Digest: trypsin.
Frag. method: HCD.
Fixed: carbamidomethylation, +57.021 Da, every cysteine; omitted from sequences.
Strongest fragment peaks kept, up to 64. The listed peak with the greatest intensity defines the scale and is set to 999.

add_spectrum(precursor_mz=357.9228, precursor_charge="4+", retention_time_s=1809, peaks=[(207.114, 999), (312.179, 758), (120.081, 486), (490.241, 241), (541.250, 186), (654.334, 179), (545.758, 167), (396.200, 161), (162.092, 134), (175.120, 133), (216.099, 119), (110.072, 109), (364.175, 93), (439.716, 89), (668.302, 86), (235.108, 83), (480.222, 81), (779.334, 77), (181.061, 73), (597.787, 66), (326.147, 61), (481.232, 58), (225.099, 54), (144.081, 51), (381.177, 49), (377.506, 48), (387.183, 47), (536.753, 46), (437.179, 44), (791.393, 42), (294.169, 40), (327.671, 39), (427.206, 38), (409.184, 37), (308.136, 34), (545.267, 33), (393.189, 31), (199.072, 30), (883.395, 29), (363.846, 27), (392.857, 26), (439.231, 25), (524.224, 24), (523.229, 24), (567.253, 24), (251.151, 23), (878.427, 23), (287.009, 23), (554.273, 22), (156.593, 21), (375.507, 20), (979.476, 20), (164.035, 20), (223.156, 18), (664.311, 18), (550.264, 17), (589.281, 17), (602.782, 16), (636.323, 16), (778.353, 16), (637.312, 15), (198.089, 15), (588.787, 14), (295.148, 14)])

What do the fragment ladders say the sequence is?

A neutral mass of 1427.662 Da follows from the precursor at m/z 357.9228 with charge 4+.

With water plus a proton (19.018) as the starting point, the y ladder from the C-terminus reads:
y1 175.120: +156.102 = R
y2 312.179: +137.059 = H
y3 427.206: +115.027 = D
y4 541.250: +114.044 = N
y5 654.334: +113.084 = L/I
y6 791.393: +137.059 = H
y7 878.427: +87.034 = S
y8 979.476: +101.049 = T
Whole peptide (MH+) minus the last y ion: 449.19 = a gap, left open

Reading, N- to C-terminus: <gap 449.19>TSHLNDHR (unresolved stretches are given as masses). Leu and Ile weigh the same, so both are written L.

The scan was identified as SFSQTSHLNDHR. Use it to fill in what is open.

449.19 = SFSQ (calculated 449.191)
Its calculated mass is 1427.654 Da, and the precursor gives 1427.662.

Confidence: 0.99
Matched peaks: y1 175.120 | y2 312.179 | y2++ 156.593 | y3 427.206 | y4 541.250 | y5 654.334 | y5++ 327.671 | y6 791.393 | y6++ 396.200 | y7 878.427 | y7++ 439.716 | y8 979.476 | y8++ 490.241 | y9++ 554.273 | y10++ 597.787 | b2 235.108 | y2-H2O 294.169 | y4-NH3 524.224 | y5-H2O 636.323 | y5-NH3 637.312 | y8-H2O++ 481.232 | y9-H2O++ 545.267 | y9-NH3++ 545.758 | y10-H2O++ 588.787 | a2 207.114 | SQ-H2O internal 198.089 | SQ internal 216.099 | HL-CO internal 223.156 | SH internal 225.099 | HL internal 251.151 | TSH-H2O internal 308.136 | TSH internal 326.147 | TSHL internal 439.231 | HLND internal 480.222 | H immonium 110.072 | F immonium 120.081